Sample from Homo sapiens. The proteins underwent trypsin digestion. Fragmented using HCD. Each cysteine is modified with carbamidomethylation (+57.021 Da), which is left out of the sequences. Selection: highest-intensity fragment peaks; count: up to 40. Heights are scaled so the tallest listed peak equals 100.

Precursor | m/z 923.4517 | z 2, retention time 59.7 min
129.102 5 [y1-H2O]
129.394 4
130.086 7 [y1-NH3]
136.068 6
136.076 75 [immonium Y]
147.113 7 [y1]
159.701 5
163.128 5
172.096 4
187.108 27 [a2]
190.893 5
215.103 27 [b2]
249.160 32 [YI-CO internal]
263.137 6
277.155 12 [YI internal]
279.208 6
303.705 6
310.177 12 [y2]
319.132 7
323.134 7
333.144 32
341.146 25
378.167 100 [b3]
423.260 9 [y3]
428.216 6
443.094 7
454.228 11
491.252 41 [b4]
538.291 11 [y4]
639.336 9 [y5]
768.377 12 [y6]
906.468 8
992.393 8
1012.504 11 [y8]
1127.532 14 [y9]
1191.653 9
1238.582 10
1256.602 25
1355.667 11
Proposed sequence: DVYIVQDLMETDLYK selected as M+1
Est. probability: 0.90
Elemental formula: C83H129N17O28S; Calculated mass: 1843.8914 Da; Matched intensity: 66%; Residues whose order the peaks leave open: D1-V2, V5-Q6, L8-M9